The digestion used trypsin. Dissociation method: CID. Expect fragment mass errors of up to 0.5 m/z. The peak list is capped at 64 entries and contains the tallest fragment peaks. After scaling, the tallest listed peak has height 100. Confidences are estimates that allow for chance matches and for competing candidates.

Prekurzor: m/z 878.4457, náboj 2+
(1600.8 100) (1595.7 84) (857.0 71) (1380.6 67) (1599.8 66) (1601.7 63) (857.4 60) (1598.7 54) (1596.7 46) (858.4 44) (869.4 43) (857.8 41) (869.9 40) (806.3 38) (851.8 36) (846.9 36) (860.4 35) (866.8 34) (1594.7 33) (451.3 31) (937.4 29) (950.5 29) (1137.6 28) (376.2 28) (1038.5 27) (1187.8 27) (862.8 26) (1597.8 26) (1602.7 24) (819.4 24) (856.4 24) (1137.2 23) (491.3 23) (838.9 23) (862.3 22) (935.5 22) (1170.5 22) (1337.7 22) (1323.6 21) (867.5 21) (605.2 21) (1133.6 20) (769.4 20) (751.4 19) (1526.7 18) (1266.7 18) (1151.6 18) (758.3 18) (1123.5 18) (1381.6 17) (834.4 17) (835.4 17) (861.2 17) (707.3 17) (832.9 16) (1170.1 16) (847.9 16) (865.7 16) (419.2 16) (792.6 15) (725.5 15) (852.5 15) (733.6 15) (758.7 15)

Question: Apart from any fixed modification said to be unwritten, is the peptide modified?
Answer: Yep: a TMTpro tag on the N-terminus and carbamidomethylation on C5.

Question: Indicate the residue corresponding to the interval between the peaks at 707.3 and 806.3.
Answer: The match is valine (V): gap 99.0, residue mass 99.1.

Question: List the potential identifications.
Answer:
1) [+304.2071]-AGGGC[+57.0215]VMTIGEMLR (99%)

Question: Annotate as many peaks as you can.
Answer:
376.2,b1
419.2,y3
605.2,y5
707.3,b5
806.3,b6
819.4,y7
869.4,precursor-H2O²⁺
937.4,b7
950.5,y8
1038.5,b8
1133.6,b9-H2O
1151.6,b9
1266.7,y11
1323.6,y12
1337.7,b11
1380.6,y13
1381.6,y13+i

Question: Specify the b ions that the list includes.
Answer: b1, b5, b6, b7, b8, b9 and b11.

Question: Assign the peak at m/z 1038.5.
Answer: What appears at m/z 1038.5 is b8, namely the first 8 residues (AGGGCVMT), charge 1+.